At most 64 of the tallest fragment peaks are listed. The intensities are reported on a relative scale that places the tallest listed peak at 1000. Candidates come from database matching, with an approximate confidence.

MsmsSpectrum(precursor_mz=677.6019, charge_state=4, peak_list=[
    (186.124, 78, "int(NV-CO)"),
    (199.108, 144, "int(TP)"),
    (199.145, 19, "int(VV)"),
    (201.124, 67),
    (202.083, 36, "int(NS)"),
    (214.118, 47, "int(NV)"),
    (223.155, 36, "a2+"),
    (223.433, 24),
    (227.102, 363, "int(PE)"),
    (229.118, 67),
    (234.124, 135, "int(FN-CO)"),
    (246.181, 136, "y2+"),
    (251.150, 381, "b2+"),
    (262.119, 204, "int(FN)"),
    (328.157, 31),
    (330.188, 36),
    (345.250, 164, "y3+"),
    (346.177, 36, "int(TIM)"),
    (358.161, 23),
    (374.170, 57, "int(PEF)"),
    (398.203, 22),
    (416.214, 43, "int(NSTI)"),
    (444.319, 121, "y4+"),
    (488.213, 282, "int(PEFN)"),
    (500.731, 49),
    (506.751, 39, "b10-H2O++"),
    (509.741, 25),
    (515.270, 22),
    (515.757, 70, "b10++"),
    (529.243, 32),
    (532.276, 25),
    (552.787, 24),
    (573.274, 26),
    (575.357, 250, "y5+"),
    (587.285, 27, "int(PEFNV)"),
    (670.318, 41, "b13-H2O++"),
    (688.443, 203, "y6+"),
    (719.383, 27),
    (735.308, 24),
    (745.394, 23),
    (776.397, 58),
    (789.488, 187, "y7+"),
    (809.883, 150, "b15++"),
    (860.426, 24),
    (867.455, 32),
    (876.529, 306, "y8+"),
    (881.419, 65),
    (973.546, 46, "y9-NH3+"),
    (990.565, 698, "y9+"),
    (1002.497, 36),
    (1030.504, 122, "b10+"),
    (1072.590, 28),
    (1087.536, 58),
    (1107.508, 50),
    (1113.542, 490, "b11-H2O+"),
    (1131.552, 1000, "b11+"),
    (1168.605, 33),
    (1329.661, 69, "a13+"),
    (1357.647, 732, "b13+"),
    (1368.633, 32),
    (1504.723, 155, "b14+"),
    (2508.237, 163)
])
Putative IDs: {"IHSGRGTGTYTPEFNVNSTIMVVVK": "high, 99%"}
Molecular formula: C119H191N33O37S
Theoretical neutral mass: 2706.3799 Da
Error: -0.5 ppm
Bonds covered: 14 of 24
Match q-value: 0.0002
Source protein: Nitrogen regulatory protein P-II (NVIE_014550, A0A060HQ70)
Residues: 44-68
Order taken from the database: I1-H2, S3-Y10, P12-E13, V24-K25

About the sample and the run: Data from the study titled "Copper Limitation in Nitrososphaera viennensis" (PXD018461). Source species: Nitrososphaera viennensis EN76. Sample details: strain: EN76; material: cells; treatment: copper limitation (TETA chelator); time: 13 days; extract: TRIzol protein extract. Protease used: trypsin. Measured on Q Exactive Plus. Fragments with a clear isotope pattern were recalculated as singly charged ions.